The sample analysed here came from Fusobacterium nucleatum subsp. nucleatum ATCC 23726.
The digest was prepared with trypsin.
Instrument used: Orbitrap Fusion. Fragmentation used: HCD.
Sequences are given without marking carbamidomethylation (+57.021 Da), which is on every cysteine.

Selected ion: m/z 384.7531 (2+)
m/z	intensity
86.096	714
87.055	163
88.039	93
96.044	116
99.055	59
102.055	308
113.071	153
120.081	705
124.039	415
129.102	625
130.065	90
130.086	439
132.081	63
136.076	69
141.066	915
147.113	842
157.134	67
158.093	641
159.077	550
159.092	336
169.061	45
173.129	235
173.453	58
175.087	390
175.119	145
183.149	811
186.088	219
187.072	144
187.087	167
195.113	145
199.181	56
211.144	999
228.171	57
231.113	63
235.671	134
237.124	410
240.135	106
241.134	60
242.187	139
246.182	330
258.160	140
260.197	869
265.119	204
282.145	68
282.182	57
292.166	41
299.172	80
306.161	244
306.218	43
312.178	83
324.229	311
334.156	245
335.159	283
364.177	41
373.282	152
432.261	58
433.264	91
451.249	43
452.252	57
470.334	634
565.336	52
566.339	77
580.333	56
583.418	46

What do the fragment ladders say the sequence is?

A neutral mass of 767.492 Da follows from the precursor at m/z 384.7531 with charge 2+.

The y series goes from the C-terminus, and its starting value is water plus a proton (19.018):
y1 147.113: +128.095 = K
y2 260.197: +113.084 = L/I
y3 373.282: +113.085 = L/I
y4 470.334: +97.052 = P
y5 583.418: +113.084 = L/I
Step from the last y ion to MH+: 185.08 = a gap consistent with A + N, or G + Q

Stepping through the b ions from the N-terminus, beginning from a proton (1.007):
b2 186.088: +185.081 = a gap consistent with A + N, or G + Q
b3 299.172: +113.084 = L/I

The steps fix <185.081>LPLLK, where a mass stands for residues that they leave open. L stands for leucine or isoleucine, which have the same mass.

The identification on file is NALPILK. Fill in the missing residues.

185.081 = NA (calculated 185.080)
Whole peptide: calculated 767.491 Da, measured 767.492.

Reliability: fairly high
Explained peaks: 147.113 y1; 260.197 y2; 373.282 y3; 470.334 y4; 235.671 y4++; 583.418 y5; 186.088 b2; 299.172 b3; 129.102 y1-H2O; 130.086 y1-NH3; 242.187 y2-H2O; 169.061 b2-NH3; 282.145 b3-NH3; 87.055 a1; 158.093 a2; 282.182 internal ALP; 324.229 internal LPI; 86.096 imm(L/I)